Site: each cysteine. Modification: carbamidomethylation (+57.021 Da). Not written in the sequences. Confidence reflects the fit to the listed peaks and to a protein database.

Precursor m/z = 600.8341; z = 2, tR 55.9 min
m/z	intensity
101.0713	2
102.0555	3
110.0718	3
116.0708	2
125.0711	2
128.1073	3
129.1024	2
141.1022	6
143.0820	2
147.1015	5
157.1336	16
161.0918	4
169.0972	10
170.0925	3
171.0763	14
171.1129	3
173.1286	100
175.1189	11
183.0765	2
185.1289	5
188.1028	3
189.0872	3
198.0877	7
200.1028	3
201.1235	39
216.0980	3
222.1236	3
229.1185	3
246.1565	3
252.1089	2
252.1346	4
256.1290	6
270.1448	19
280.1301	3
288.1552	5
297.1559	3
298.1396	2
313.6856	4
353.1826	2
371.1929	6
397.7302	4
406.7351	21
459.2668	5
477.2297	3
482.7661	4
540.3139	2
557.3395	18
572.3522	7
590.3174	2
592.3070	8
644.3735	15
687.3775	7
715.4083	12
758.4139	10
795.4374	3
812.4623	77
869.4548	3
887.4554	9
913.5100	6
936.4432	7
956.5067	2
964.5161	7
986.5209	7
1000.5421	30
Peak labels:
175.1189 y(1)
246.1565 y(2)
557.3395 y(5)
644.3735 y(6)
715.4083 y(7)
812.4623 y(8)
406.7351 y(8)^2
913.5100 y(9)
1000.5421 y(10)
201.1235 b(2)
288.1552 b(3)
540.3139 y(5)-NH3
313.6856 y(6)-H2O^2
795.4374 y(8)-NH3
397.7302 y(8)-H2O^2
270.1448 b(3)-H2O
371.1929 b(4)-H2O
173.1286 a(2)
141.1022 internal PA-CO
161.0918 internal ST-CO
169.0972 internal PA
171.0763 internal ST-H2O
189.0872 internal ST
256.1290 internal PAS
353.1826 internal PASP
What it could be: {"SISTPASPLTAR": "very high"}
Modifications: none; Precursor error: +2.2 ppm; Bond coverage: 8 of 11; Protein match: Uncharacterized protein (CHLRE_12g531800v5, A8IVW2); Protein positions: 223-234; Protein's organism: Chlamydomonas reinhardtii; Observed mass: 1199.654 Da; Cleavage: one end was not made by the enzyme; Stretches of unproven order: S1-I2, P8-T10

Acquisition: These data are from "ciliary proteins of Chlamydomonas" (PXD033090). The sample originates from Chlamydomonas reinhardtii. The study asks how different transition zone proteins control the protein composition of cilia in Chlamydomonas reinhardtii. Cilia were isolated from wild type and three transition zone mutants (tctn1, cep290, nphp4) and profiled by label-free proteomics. Cilia isolated by pH shock deciliation and sucrose gradient; RIPA lysis, acetone precipitation, reduction/alkylation, trypsin digestion in SDC; nano-LC C18 (EASY-nLC1200) on Q Exactive HF-X, DDA top 20 HCD; label-free quantification. enzyme=trypsin. The fragmentation method was HCD.